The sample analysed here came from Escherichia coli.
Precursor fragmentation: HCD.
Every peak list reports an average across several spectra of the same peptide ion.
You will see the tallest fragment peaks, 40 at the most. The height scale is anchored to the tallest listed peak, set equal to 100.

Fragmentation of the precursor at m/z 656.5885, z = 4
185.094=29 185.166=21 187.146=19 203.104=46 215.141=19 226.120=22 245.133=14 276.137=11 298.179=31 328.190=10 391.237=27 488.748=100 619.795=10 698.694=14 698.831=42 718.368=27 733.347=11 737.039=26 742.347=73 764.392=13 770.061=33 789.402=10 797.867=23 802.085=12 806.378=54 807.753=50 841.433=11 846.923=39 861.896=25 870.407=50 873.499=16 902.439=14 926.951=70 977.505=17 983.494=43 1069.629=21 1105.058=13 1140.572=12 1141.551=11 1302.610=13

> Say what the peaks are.
  733.347 y6
  488.748 y8^2
  619.795 y10^2
  698.831 y12^2
  742.347 y13^2
  806.378 y14^2
  870.407 y15^2
  926.951 y16^2
  983.494 y17^2
  698.694 y18^3
  1105.058 y19^2
  737.039 y19^3
  770.061 y20^3
  807.753 y21^3
  841.433 y22^3
  203.104 b2
  797.867 y14-17^2
  861.896 y15-17^2
  185.094 b2-18
  298.179 b3-18
  187.146 int(TL-28)
  215.141 int(TL)
  328.190 int(LVD)

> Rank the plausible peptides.
#1 TTLVDKLLQQSGTFDSRAETQER 99%

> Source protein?
Large ribosomal subunit assembly factor BipA (bipA, P0DTT0), residues 19 to 41.

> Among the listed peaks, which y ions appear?
y6, y8, y10, y12, y13, y14, y15, y16, y17, y18, y19, y20, y21 and y22.

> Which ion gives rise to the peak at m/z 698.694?
Ion: y18^3. m/z: 698.694. Corresponds to the last 18 residues (KLLQQSGTFDSRAETQER), charge 3+.